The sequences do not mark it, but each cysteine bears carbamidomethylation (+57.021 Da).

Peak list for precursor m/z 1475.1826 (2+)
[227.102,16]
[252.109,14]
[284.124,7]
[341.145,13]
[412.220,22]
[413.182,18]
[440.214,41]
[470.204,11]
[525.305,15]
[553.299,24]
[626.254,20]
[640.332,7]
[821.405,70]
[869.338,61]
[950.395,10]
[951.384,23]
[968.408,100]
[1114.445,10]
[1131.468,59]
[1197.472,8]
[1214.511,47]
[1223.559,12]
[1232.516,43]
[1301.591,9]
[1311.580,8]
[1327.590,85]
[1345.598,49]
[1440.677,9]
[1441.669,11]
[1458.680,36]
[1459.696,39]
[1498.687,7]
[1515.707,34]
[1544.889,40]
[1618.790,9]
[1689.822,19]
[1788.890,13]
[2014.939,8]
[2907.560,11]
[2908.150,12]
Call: NHTSGENEVYTILGPWESNPEGGVISY (90%)
Modifications: none | Monoisotopic mass: 2948.3464 Da | Mass error: +1.4 ppm | Protein match: Transcription elongation factor GreA (greA, A0A0B7GV08) | Measured neutral mass: 2948.351 Da | Specificity: one end was not made by the enzyme | Residues the ladder does not order: N1-H2, T3-E6, N7-E8, P15-N19, P20-Y27
Identified fragments:
* 227.102 = int(PE)
* 252.109 = b2
* 284.124 = int(PEG)
* 341.145 = int(NPE)
* 413.182 = int(PWE)
* 440.214 = int(PEGGV)
* 470.204 = int(GPWE)
* 553.299 = int(PEGGVI)
* 626.254 = b6
* 821.405 = y8
* 869.338 = b8
* 950.395 = b9-H2O
* 951.384 = b9-NH3
* 968.408 = b9
* 1114.445 = b10-NH3
* 1131.468 = b10
* 1214.511 = b11-H2O
* 1232.516 = b11
* 1327.590 = b12-H2O
* 1345.598 = b12
* 1440.677 = b13-H2O
* 1441.669 = b13-NH3
* 1458.680 = b13
* 1459.696 = b13 M+1
* 1498.687 = b14-NH3
* 1515.707 = b14

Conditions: The proteins underwent trypsin digestion. Instrument | Q Exactive.